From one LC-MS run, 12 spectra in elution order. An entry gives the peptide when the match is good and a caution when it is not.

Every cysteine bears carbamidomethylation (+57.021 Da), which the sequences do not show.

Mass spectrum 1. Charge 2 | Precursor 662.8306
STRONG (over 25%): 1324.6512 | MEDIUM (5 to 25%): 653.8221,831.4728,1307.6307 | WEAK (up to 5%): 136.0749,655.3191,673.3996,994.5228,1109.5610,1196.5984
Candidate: QSDYGTQLREK, 0.99
Share of listed intensity explained: 86%; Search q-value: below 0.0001; Observed mass: 1323.647 Da
Fragment annotation: 136.0749 (imm. Y), 653.8221 (p-H2O²⁺), 673.3996 (y5), 831.4728 (y7), 994.5228 (y8), 1109.5610 (y9), 1196.5984 (y10), 1324.6512 (p)

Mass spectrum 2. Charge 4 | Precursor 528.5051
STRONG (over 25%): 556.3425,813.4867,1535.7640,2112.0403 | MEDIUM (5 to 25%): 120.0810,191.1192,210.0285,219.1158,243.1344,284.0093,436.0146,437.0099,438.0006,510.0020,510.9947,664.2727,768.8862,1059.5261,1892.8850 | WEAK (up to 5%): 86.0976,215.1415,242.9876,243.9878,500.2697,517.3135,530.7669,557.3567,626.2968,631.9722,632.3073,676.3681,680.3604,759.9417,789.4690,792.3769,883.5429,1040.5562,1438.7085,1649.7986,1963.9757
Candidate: FAGGENPIEHPAVKEACER, 0.90
Share of listed intensity explained: 32%; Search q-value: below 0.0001; Observed mass: 2109.991 Da
Fragment annotation: 86.0976 (imm. L/I), 120.0810 (imm. F), 191.1192 (a2), 219.1158 (b2), 664.2727 (y5), 792.3769 (y6), 1059.5261 (y9), 1438.7085 (y12), 1535.7640 (y13), 1649.7986 (y14), 1892.8850 (y17)

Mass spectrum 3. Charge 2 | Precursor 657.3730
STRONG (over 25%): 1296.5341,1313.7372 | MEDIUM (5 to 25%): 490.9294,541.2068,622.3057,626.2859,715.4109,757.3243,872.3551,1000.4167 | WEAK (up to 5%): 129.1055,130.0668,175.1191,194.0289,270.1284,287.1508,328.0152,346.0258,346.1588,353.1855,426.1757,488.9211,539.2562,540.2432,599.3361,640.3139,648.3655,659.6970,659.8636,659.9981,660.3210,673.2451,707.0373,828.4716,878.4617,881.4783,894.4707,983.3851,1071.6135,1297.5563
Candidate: ELDKLAAAVQQK, 0.30 or EIDKLAAAVQQK, 0.30
These differ only by I and L, which have the same mass.
Observed mass: 1312.731 Da
Fragment annotation for the first candidate: 599.3361 (b5), 648.3655 (p-H2O²⁺), 715.4109 (y7), 1071.6135 (y10), 1313.7372 (p)

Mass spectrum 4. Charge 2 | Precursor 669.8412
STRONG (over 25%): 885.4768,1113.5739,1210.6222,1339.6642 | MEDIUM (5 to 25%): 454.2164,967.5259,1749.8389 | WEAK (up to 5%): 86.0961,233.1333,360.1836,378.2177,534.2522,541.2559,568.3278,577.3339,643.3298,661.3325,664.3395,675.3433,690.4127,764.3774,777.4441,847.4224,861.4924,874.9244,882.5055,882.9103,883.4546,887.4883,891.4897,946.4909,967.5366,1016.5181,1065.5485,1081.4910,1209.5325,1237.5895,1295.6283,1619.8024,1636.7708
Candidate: AGPPMPITVDGQR, 0.90
Share of listed intensity explained: 41%; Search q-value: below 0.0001; Observed mass: 1337.668 Da
Fragment annotation: 86.0961 (imm. L/I), 454.2164 (b5), 661.3325 (p-NH3²⁺), 664.3395 (b7), 675.3433 (y6), 885.4768 (y8), 1016.5181 (y9), 1113.5739 (y10), 1210.6222 (y11)

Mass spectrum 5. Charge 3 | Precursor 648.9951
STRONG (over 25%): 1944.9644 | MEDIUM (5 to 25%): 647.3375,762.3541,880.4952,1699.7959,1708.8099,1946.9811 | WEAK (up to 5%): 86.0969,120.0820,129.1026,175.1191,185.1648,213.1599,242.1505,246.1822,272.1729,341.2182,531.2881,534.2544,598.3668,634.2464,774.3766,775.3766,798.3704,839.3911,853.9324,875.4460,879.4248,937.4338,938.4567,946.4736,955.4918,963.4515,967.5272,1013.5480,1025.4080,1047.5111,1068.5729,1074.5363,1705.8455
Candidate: FDFDKSVVKPNSYGDVK, 0.90
Share of listed intensity explained: 53%; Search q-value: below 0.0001; Observed mass: 1943.963 Da
Fragment annotation: 120.0820 (imm. F), 129.1026 (y1-H2O), 246.1822 (y2), 839.3911 (b7), 879.4248 (y8), 938.4567 (b8), 1699.7959 (b15), 1944.9644 (p)

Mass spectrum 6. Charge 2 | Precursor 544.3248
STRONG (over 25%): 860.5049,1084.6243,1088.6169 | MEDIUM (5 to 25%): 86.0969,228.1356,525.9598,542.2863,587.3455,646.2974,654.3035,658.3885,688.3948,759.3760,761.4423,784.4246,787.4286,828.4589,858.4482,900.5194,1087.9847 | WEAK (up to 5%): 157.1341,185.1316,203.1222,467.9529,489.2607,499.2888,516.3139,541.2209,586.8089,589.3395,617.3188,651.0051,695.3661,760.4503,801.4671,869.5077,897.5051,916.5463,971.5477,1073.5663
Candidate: VQVTALDTLK, 0.80 or VQVTAIDTLK, 0.10
These differ only by I and L, which have the same mass.
Observed mass: 1086.635 Da
Fragment annotation for the first candidate: 86.0969 (imm. L/I), 228.1356 (b2), 499.2888 (b5), 761.4423 (y7), 828.4589 (b8), 860.5049 (y8), 971.5477 (y9-NH3)
Likely co-fragmented peptide: ALIEAAANIAK (2+), giving 516.3139 (y5), 658.3885 (y7), 787.4286 (y8), 900.5194 (y9)

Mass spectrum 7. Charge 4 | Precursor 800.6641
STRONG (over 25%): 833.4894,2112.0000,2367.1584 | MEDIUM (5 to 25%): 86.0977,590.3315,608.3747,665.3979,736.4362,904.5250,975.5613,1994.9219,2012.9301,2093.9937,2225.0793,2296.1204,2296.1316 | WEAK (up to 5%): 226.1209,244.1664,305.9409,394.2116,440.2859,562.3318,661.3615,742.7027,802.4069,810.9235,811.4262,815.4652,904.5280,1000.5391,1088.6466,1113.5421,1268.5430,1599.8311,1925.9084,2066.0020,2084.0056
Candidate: STINTGKLNAVSSGGNHGDDSVLAAPAGPAPVPK, 0.90
Share of listed intensity explained: 90%; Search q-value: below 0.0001; Observed mass: 3198.627 Da
Fragment annotation: 86.0977 (imm. L/I), 226.1209 (int PAG), 244.1664 (y2), 394.2116 (int PAGPA), 440.2859 (y4), 608.3747 (y6), 665.3979 (y7), 736.4362 (y8), 815.4652 (b8), 833.4894 (y9), 904.5250 (y10), 975.5613 (y11), 1000.5391 (b10), 1088.6466 (y12), 1925.9084 (b20), 1994.9219 (b21-H2O), 2012.9301 (b21), 2084.0056 (y23-NH3), 2093.9937 (b22-H2O), 2112.0000 (b22), 2225.0793 (b23), 2296.1204 (b24), 2367.1584 (b25)

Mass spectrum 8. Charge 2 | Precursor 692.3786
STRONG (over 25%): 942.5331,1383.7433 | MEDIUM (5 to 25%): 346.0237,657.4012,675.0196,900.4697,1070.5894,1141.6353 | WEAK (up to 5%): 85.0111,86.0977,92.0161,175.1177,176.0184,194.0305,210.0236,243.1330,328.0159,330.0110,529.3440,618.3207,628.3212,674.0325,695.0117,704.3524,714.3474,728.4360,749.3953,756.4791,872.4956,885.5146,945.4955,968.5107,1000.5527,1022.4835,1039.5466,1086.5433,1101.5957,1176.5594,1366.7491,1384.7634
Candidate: IEAQGEVQALGIR, 0.99
Share of listed intensity explained: 29%; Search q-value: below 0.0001; Observed mass: 1382.743 Da
Fragment annotation: 86.0977 (imm. L/I), 175.1177 (y1), 243.1330 (b2), 529.3440 (y5), 657.4012 (y6), 756.4791 (y7), 885.5146 (y8), 942.5331 (y9), 1039.5466 (b10), 1070.5894 (y10), 1141.6353 (y11)

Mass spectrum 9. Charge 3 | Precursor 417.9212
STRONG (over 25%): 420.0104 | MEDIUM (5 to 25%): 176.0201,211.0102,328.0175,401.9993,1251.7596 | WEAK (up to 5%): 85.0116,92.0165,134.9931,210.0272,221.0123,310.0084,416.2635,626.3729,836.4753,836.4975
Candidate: LGDRLAPLIGAR, 0.60
Observed mass: 1250.742 Da
Fragment annotation: 416.2635 (y4), 626.3729 (b6), 836.4975 (b8), 1251.7596 (p)

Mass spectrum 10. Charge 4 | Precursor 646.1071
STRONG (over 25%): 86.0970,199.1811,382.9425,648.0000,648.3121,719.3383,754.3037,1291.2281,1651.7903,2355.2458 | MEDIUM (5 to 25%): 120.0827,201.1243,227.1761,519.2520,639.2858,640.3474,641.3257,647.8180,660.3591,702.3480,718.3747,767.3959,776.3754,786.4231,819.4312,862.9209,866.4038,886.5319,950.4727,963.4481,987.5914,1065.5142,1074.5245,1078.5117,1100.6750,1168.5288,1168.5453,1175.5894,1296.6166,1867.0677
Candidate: LIEETEPGKGGEIQITDALLKQAK, 0.60
Observed mass: 2580.399 Da
Fragment annotation: 86.0970 (imm. L/I), 199.1811 (a2), 201.1243 (y2-NH3), 227.1761 (b2), 886.5319 (y8), 987.5914 (y9), 1100.6750 (y10), 1867.0677 (y18), 2355.2458 (y22)

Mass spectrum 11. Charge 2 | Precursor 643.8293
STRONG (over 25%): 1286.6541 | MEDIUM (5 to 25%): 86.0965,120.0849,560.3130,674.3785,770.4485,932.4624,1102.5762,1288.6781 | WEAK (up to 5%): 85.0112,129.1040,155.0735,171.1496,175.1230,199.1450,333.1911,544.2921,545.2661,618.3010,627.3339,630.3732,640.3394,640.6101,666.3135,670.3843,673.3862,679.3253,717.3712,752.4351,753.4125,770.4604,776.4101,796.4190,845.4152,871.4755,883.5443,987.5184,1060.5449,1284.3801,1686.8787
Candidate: SPGLSAGFTFFR, 0.90
Share of listed intensity explained: 46%; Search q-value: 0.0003; Observed mass: 1285.644 Da
Fragment annotation: 86.0965 (imm. L/I), 717.3712 (y5), 845.4152 (y7), 932.4624 (y8), 1102.5762 (y10), 1286.6541 (p)

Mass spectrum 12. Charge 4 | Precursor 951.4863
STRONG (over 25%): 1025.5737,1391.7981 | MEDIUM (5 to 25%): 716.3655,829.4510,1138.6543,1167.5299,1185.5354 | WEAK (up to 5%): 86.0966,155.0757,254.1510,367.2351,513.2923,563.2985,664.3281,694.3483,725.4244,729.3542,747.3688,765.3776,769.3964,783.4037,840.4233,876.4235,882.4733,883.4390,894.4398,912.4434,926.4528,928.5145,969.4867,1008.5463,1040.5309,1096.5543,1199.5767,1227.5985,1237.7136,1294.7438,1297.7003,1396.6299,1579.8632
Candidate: IFSGSATTFGSEPNTQASLVDLGMPGVLPVLNQEAVR, 0.90
Share of listed intensity explained: 88%; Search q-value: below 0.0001; Observed mass: 3801.916 Da
Fragment annotation: 86.0966 (imm. L/I), 254.1510 (int PGV), 367.2351 (int PGVL), 513.2923 (y9²⁺), 664.3281 (b7), 716.3655 (y6), 747.3688 (b8-H2O), 765.3776 (b8), 829.4510 (y7), 894.4398 (b9-H2O), 912.4434 (b9), 928.5145 (y8), 1008.5463 (y9-NH3), 1025.5737 (y9), 1138.6543 (y10), 1167.5299 (b12-H2O), 1185.5354 (b12), 1237.7136 (y11), 1294.7438 (y12), 1391.7981 (y13), 1396.6299 (b14), 1579.8632 (y15)

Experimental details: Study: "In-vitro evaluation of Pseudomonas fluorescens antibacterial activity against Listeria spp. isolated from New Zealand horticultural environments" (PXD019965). Sample source (organism): Pseudomonas fluorescens. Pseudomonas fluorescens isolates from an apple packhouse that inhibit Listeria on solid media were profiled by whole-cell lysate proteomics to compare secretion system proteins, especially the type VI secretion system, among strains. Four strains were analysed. The sample: material: cells; medium: BHI broth; time: 24 h growth; extract: whole-cell lysate, tryptic digest. Enzyme used for proteolysis: trypsin. Acquisition instrument: TripleTOF 6600.